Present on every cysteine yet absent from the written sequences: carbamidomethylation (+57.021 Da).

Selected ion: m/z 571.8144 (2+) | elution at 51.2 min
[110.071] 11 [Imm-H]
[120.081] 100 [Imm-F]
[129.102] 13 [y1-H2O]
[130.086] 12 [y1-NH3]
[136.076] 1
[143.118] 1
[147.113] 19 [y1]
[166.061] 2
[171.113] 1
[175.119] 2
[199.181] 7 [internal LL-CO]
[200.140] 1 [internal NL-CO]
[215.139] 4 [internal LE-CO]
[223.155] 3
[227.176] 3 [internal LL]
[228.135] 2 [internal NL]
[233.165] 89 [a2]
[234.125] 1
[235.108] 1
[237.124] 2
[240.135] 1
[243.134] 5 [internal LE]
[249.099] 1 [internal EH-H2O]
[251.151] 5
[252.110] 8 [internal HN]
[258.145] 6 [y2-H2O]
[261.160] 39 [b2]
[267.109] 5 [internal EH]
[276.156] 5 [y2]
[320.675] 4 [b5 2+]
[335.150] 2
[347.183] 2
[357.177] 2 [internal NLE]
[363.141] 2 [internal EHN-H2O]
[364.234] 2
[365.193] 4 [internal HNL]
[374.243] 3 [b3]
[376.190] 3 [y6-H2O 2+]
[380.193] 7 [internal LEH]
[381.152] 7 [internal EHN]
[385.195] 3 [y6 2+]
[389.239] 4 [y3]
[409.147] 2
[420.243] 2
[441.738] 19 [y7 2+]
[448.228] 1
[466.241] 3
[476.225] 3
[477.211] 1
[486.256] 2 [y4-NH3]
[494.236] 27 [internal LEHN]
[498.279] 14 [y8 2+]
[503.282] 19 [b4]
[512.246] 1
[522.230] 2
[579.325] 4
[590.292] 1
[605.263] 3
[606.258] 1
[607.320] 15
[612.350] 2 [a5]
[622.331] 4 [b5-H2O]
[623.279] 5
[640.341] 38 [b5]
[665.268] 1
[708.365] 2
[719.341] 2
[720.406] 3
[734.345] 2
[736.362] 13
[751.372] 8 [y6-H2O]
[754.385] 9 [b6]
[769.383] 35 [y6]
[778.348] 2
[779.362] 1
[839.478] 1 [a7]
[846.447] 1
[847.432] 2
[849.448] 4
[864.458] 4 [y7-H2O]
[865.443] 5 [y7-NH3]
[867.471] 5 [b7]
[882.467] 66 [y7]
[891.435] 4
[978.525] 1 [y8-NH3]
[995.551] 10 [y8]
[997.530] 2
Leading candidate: FLLEHNLEK [secure, 99%]
PTMs: none | Theoretical neutral mass: 1141.6132 Da | Explained intensity: 85% | Bonds covered: 8 of 8 | Source protein: AMP-binding protein (GQ588_08045, A0A857DJP8) | Location: 303-311 | Organism: Dehalobacter restrictus | Neutral mass: 1141.614 Da | Residues the ladder does not order: none

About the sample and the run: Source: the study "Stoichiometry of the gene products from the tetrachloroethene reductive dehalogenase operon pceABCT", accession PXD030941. The sample under study is from Dehalobacter restrictus. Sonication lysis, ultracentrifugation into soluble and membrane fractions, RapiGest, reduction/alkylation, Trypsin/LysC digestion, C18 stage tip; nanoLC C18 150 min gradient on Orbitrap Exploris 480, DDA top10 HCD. The sample was digested using trypsin. Peptides were fragmented with HCD and the spectra were recorded on Orbitrap Exploris 480.